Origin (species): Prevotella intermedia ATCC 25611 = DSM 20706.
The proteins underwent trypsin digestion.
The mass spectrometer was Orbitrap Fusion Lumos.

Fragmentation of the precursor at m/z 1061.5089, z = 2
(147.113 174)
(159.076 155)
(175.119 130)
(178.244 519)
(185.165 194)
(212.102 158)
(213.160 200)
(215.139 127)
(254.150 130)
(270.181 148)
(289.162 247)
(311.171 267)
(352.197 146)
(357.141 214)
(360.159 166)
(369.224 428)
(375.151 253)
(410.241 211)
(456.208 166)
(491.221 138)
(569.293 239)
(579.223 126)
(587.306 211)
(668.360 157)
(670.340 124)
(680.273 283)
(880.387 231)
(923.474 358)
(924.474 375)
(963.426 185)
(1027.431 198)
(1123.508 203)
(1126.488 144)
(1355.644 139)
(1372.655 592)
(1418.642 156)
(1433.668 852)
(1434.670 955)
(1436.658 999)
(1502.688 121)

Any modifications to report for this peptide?
Yes, the peptide has oxidation on M12.

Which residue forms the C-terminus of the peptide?
The residue is lysine (K).

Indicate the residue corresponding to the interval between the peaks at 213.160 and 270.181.
The residue matching the gap of 57.021 is glycine (G), residue mass 57.021.

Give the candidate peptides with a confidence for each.
#1 VLGTTDVPNVVM[+15.9949]TVTDDDSK (firm)

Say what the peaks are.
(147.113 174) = y_1
(159.076 155) = ?
(175.119 130) = ?
(178.244 519) = ?
(185.165 194) = a_2
(212.102 158) = ?
(213.160 200) = b_2
(215.139 127) = ?
(254.150 130) = ?
(270.181 148) = b_3
(289.162 247) = ?
(311.171 267) = VPN internal
(352.197 146) = ?
(357.141 214) = ?
(360.159 166) = ?
(369.224 428) = ?
(375.151 253) = GTTD internal
(410.241 211) = VPNV internal
(456.208 166) = ?
(491.221 138) = ?
(569.293 239) = b_6-H2O
(579.223 126) = y_5
(587.306 211) = b_6
(668.360 157) = b_7-H2O
(670.340 124) = ?
(680.273 283) = y_6
(880.387 231) = y_8
(923.474 358) = ?
(924.474 375) = ?
(963.426 185) = y_9-CH4SO
(1027.431 198) = y_9
(1123.508 203) = ?
(1126.488 144) = y_10
(1355.644 139) = ?
(1372.655 592) = y_13-CH4SO
(1418.642 156) = y_13-H2O
(1433.668 852) = ?
(1434.670 955) = ?
(1436.658 999) = y_13
(1502.688 121) = ?